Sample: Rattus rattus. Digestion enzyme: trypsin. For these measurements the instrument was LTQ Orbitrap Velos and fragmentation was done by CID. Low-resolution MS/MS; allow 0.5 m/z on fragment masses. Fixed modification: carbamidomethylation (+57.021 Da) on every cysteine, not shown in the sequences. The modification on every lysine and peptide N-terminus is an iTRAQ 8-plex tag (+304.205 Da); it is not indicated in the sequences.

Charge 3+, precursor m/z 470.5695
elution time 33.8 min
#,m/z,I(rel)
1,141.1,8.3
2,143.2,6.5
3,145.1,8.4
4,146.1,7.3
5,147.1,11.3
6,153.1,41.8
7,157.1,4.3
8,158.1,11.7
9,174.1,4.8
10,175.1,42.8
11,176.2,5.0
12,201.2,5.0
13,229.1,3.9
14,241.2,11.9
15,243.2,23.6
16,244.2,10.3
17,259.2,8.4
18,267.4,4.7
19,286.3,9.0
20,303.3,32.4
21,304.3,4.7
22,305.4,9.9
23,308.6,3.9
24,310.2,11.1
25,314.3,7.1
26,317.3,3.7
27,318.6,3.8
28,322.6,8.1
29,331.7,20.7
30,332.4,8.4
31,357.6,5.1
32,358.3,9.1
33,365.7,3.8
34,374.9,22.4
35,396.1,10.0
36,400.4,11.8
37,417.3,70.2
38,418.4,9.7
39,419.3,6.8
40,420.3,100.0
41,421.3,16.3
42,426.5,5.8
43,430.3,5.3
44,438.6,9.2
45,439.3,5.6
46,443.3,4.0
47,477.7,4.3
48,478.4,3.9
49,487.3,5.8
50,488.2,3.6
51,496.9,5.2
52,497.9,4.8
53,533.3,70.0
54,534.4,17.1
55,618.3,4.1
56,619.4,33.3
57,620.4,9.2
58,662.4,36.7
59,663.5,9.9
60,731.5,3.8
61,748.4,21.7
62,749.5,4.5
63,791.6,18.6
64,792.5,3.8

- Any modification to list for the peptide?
  No modifications to list.

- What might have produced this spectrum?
  QWEETQER
Posterior probability: 95%

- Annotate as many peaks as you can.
  y1 = 175.1 | y4 = 533.3 | y5 = 662.4 | y5++ = 331.7 | y6++ = 396.1 | b2 = 619.4 | b3 = 748.4 | b3++ = 374.9 | b4++ = 439.3 | b7++ = 618.3 | y1-H2O = 157.1 | y2-H2O = 286.3 | y4 isotope = 534.4 | b2 isotope = 620.4 | y5 isotope = 663.5 | b3 isotope = 749.5

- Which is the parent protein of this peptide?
  A disintegrin and metalloproteinase with thrombospondin motifs 5 (Adamts5, Q6TY19, Rattus norvegicus), residues 52 to 59.

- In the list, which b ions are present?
  b2, b3, b4 and b7.

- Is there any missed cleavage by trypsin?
  No, none.